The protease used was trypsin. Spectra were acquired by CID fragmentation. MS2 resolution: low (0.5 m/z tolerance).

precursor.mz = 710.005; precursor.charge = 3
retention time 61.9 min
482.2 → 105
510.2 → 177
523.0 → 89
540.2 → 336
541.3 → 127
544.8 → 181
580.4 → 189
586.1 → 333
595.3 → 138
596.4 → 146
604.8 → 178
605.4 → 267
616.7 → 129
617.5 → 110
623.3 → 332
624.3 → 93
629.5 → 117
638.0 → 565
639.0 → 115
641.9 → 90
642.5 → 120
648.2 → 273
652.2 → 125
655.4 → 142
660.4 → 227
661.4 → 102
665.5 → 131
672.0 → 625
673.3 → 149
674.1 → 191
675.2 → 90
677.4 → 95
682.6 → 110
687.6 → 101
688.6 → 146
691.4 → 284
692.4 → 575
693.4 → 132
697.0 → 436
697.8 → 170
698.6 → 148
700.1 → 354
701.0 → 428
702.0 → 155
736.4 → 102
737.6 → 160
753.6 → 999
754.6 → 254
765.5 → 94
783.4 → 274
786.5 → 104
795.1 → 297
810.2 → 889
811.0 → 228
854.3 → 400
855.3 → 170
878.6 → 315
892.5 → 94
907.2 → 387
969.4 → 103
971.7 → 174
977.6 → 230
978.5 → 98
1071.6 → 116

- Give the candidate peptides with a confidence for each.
  1. DAEGHIIRPVADAGADSYDR (0.99)

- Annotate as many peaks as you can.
  510.2 = b5, 540.2 = y4, 541.3 = y4 iso1, 544.8 = b10++, 586.1 = y16+++, 623.3 = b6, 624.3 = b6 iso1, 638.0 = b12++, 655.4 = y5, 672.0 = y19+++, 673.3 = b13++, 697.0 = y13++, 736.4 = b7, 737.6 = b15++, 753.6 = y14++, 783.4 = y7, 795.1 = b16++, 810.2 = y15++, 854.3 = y8, 855.3 = y8 iso1, 878.6 = y16++, 892.5 = b8, 907.2 = y17++, 969.4 = y9, 971.7 = y18++, 977.6 = b19++

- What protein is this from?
  FERM domain-containing protein (A0A8W8MVR9), residues 382 to 401; the same sequence is also encoded elsewhere (other genes: 6).

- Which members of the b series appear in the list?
  b5, b6, b7, b8, b10, b12, b13, b15, b16 and b19.

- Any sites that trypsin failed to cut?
  There are none.

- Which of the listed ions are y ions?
  y4, y5, y7, y8, y9, y13, y14, y15, y16, y17, y18 and y19.